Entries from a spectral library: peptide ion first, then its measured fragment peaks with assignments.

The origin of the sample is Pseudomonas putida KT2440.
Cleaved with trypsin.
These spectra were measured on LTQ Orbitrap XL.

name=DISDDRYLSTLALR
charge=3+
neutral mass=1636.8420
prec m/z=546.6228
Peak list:
120.08 ... 11
129.10 ... 10
136.08 ... 2 "imm Y"
156.10 ... 5
175.12 ... 9 "y(1)"
201.12 ... 100 "a(2)"
229.12 ... 10 "b(2)"
247.07 ... 6
359.24 ... 3 "y(3)"
472.33 ... 1 "y(4)"
600.38 ... 7
604.34 ... 35 "y(10)²⁺"
660.40 ... 9 "y(6)"
661.86 ... 5 "y(11)²⁺"
680.03 ... 4
680.36 ... 6
705.37 ... 93 "y(12)²⁺"
Match probability: 99%

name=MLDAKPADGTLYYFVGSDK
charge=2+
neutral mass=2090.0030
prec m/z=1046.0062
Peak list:
200.14 ... 8 "internal AK"
217.14 ... 14 "a(2)"
245.13 ... 11 "b(2)"
300.16 ... 2 "internal LDA"
315.17 ... 4 "internal DAK"
360.16 ... 49 "b(3)"
403.20 ... 7 "a(4)"
406.19 ... 13 "y(4)"
431.19 ... 26 "b(4)"
505.26 ... 6 "y(5)"
559.29 ... 5 "b(5)"
652.33 ... 11 "y(6)"
815.40 ... 7 "y(7)"
830.91 ... 4 "y(15)²⁺"
978.44 ... 2
981.51 ... 7
1249.60 ... 12 "y(11)"
1361.15 ... 2
1423.71 ... 3
1532.72 ... 100 "y(14)"
Match probability: 99%

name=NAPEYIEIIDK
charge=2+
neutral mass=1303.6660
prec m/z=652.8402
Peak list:
120.08 ... 27
141.07 ... 21
147.11 ... 4 "y(1)"
158.09 ... 84 "a(2)"
186.09 ... 23 "b(2)"
199.11 ... 27 "internal PE-CO"
219.15 ... 21
227.10 ... 51 "internal PE"
247.14 ... 12
262.14 ... 17 "y(2)"
375.23 ... 3 "y(3)"
390.16 ... 13 "internal PEY"
560.30 ... 100 "y(9)²⁺"
617.35 ... 12 "y(5)"
632.29 ... 11 "internal PEYIE"
730.44 ... 13 "y(6)"
745.37 ... 9 "internal PEYIEI"
751.38 ... 32
893.50 ... 46 "y(7)"
1022.54 ... 19 "y(8)"
1119.59 ... 47 "y(9)"
Match probability: 99%